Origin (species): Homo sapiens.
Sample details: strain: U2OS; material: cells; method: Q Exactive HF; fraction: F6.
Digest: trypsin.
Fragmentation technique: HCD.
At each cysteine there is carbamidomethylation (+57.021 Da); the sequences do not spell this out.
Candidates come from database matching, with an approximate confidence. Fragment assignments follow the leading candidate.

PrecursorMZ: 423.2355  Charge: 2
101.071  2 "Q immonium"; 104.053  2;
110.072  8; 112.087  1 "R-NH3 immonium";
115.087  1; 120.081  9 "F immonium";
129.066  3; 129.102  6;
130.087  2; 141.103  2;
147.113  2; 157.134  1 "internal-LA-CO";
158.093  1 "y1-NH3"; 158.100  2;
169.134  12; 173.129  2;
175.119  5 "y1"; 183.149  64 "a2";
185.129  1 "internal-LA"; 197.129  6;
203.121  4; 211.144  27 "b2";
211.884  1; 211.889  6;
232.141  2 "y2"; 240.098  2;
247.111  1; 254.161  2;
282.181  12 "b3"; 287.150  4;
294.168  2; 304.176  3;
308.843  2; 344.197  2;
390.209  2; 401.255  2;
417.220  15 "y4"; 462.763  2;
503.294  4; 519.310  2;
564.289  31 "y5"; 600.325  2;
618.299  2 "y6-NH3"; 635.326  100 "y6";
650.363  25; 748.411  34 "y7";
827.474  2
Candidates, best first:
1. PLAFGQGR [0.99]
Modified residues: none; Cleavages seen: 6 of 7; Source protein: Scavenger receptor cysteine-rich domain-containing group B protein (SSC4D, Q8WTU2); Residues: 110-117; Order not fixed by the main ion series: G5-Q6